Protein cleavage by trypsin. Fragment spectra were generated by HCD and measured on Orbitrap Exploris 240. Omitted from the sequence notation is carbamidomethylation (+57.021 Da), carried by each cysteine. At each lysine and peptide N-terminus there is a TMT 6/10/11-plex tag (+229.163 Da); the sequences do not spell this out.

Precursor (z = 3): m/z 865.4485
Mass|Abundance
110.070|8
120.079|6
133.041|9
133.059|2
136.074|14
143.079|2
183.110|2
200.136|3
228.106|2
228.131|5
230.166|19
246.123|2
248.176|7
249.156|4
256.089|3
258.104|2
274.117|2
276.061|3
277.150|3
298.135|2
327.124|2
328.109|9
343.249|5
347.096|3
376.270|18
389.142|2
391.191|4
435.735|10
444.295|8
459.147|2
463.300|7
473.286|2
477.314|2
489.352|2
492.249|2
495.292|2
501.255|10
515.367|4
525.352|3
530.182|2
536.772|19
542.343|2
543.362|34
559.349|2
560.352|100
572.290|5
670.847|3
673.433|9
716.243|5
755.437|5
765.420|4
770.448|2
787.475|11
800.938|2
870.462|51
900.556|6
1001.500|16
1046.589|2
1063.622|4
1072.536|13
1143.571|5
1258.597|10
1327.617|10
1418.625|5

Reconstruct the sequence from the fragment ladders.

Precursor record: m/z 865.4485 | charge 3+ | neutral mass 2593.324 Da.

y ions, from the C-terminus, starting at water plus a proton (19.018):
y1 376.270: +357.252 = K(+229.16)
y2 463.300: +87.030 = S
y3 560.352: +97.052 = P
y4 673.433: +113.081 = L/I
y5 787.475: +114.042 = N
y6 900.556: +113.081 = L/I
y7 1063.622: +163.066 = Y
Difference between MH+ and the last y ion: 1530.71 = an open gap

b ladder (N-terminus first), start = proton (1.007):
b1 343.249: +342.242 = L/I with the terminal +229.16
b2 444.295: +101.046 = T
b3 543.362: +99.067 = V
b5 755.437: +212.075 = a gap that may be D + P (this step gives no order)
b6 870.462: +115.025 = D
b7 1001.500: +131.038 = M
b8 1072.536: +71.036 = A
b9 1143.571: +71.035 = A
b10 1258.597: +115.026 = maybe D
b11 1418.625: +160.028 = C(+57.02)

From b 1418.625, y 1063.622 and the neutral mass: 113.09 = L/I

These singly charged ions give only part of the sequence: LTV[gap 212.075]DMAA[gap 115.026]CLYLNLPSK. L = Leu or Ile.

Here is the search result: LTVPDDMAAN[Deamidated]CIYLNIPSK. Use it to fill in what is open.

PD weighs 212.080, for the gap of 212.075.
N[Deamidated] weighs 115.027, for the gap of 115.026.
Peptide mass: 2593.354 Da (calculated).

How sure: 0.99
Peak assignments:
| m/z | ion |
|---|---|
| 133.041 | imm C(cam) |
| 136.074 | imm Y |
| 143.079 | internal AA |
| 200.136 | internal LN-CO |
| 228.131 | internal LN |
| 230.166 | intact tag |
| 246.123 | internal CI-CO |
| 249.156 | internal IY-CO |
| 258.104 | internal AAN[Deamidated] |
| 274.117 | internal CI |
| 276.061 | internal N[Deamidated]C |
| 277.150 | internal IY |
| 328.109 | internal PDD |
| 343.249 | b1+ |
| 347.096 | internal AN[Deamidated]C |
| 376.270 | y1+ |
| 389.142 | internal N[Deamidated]CI |
| 391.191 | internal YLN |
| 444.295 | b2+ |
| 459.147 | internal PDDM |
| 463.300 | y2+ |
| 515.367 | a3+ |
| 525.352 | b3-H2O+ |
| 530.182 | internal PDDMA |
| 542.343 | y3-H2O+ |
| 543.362 | b3+ |
| 560.352 | y3+ |
| 673.433 | y4+ |
| 755.437 | b5+ |
| 770.448 | y5-NH3+ |
| 787.475 | y5+ |
| 870.462 | b6+ |
| 900.556 | y6+ |
| 1001.500 | b7+ |
| 1046.589 | y7-NH3+ |
| 1063.622 | y7+ |
| 1072.536 | b8+ |
| 1143.571 | b9+ |
| 1258.597 | b10+ |
| 1418.625 | b11+ |